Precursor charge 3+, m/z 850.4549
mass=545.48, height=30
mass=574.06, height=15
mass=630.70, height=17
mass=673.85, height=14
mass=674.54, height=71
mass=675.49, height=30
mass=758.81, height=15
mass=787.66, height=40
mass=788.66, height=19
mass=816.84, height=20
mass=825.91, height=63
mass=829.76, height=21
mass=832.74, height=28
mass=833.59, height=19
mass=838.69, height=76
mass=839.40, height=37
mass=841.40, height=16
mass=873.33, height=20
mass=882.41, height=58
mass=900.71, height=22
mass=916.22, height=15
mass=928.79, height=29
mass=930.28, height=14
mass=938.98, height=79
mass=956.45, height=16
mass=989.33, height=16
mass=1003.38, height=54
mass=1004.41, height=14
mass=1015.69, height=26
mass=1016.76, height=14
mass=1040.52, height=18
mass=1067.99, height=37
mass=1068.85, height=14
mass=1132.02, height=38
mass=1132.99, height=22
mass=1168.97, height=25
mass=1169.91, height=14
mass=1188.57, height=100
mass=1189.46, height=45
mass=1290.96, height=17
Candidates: {"IQVEHPVTELISSTDLIEEQIR": 0.99}
PTMs: none | Molecular formula: C111H185N29O39 | Theoretical neutral mass: 2548.3384 Da | Precursor error: +1.7 ppm | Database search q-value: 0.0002 | Observed mass: 2548.343 Da | Order not fixed by the main ion series: I1-E4, H5-L10, S12-T14
Assigned peaks: b21^2 (1188.57); b17^2 (938.98); y5 (674.54); b15^2 (825.91); b16^2 (882.41); b18^2 (1003.38); y6 (787.66); b20^2 (1132.02); b19^2 (1067.99); y4 (545.48); y5 13C (675.49); y8 (1015.69); y7 (900.71); b16-H2O^2 (873.33); y6 13C (788.66); y18^2 (1040.52); y11 (1290.96); b11^2 (630.70); b10^2 (574.06); y8 13C (1016.76)

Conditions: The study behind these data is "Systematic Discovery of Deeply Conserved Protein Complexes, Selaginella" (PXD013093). Biological source: Selaginella moellendorffii. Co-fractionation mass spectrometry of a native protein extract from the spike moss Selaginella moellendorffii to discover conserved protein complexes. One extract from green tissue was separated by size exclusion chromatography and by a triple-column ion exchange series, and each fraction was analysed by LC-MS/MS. Experimental condition: run type: fraction series; material: green tissue; extract: native protein extract, size exclusion chromatography; fraction: SEC fraction 05. Protease used: trypsin. Spectra from Orbitrap Fusion Lumos. MS2 resolution: low (0.5 m/z tolerance).